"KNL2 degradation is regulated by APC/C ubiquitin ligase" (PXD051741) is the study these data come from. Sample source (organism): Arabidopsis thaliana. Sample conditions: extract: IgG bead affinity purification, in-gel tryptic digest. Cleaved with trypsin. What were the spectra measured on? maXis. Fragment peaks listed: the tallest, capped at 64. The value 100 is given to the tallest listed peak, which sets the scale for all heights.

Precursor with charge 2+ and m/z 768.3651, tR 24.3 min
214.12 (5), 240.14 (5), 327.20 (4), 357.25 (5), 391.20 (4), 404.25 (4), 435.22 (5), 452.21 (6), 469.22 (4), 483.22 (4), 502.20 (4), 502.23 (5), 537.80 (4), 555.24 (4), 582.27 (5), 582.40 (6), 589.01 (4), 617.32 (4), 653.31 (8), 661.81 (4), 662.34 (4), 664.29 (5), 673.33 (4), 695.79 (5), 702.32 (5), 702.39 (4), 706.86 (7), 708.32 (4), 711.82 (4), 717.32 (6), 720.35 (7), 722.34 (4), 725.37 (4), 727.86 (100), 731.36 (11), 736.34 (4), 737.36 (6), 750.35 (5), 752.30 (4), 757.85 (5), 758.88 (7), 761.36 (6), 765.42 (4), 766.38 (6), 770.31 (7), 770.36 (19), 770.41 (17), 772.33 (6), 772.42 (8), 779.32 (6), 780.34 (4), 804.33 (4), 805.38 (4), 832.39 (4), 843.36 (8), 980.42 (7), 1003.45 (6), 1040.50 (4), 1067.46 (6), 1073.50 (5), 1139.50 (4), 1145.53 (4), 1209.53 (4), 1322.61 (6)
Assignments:
- y6, 772.33
- y7 +A, 843.36
- y8 +H, 980.42
- y9 +S, 1067.46
- y11 +AA, 1209.53
- y12 +I, 1322.61
- y12 2+, 661.81
- b2 +NV, 214.12
- b3 +I, 327.20
- b10, 1040.50
- y11-CH4SO, 1145.53
Best candidate: NVIAASHAEFSSM[+15.9949]R (confidence 90%)
Modifications: oxidation on M13
Chemical formula: C64H102N20O22S
Calculated monoisotopic mass: 1534.7198 Da
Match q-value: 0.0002
Observed mass: 1534.716 Da